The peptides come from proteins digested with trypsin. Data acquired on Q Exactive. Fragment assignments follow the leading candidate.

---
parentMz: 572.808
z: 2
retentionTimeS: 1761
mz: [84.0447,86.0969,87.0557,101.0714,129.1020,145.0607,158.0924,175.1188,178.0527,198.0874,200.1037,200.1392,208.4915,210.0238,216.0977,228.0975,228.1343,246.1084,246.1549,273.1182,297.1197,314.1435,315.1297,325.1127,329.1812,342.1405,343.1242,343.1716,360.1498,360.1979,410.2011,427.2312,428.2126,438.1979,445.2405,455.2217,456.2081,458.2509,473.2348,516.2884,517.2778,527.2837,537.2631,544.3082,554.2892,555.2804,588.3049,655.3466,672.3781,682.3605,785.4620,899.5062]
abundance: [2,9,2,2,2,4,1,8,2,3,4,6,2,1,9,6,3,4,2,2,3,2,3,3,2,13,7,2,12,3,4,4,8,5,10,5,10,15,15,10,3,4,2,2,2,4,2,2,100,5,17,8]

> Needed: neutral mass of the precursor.
Evaluating 2 × (m/z − 1.00728) gives 1143.601 Da.

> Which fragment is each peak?
86.10 = L/I immonium | 87.06 = N immonium | 145.06 = b2 | 158.09 = y1-NH3 | 175.12 = y1 | 198.09 = internal TN-H2O | 200.14 = internal NI-CO | 216.10 = internal TN | 228.10 = b3-H2O | 228.13 = internal NI | 246.11 = b3 | 246.15 = y2 | 273.12 = internal GTN | 329.18 = internal TNI | 342.14 = b4-H2O | 343.12 = b4-NH3 | 343.17 = y3-NH3 | 360.15 = b4 | 360.20 = y3 | 445.24 = a5 | 455.22 = b5-H2O | 456.21 = b5-NH3 | 473.23 = b5 | 516.29 = y5 | 554.29 = b6-H2O | 555.28 = b6-NH3 | 655.35 = y7-NH3 | 672.38 = y7 | 785.46 = y8 | 899.51 = y9

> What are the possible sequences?
1. SGTNIVGGVNAR [firm, 99%]

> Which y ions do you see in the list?
y1, y2, y3, y5, y7, y8 and y9.

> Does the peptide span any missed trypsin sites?
There are none.

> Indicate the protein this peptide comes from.
Succinate--CoA ligase [ADP-forming] subunit alpha (sucD, A0A9R0U686), residues 31 to 42.

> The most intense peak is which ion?
At m/z 672.3781: y7, corresponding to the last 7 residues (VGGVNAR), charge 1+.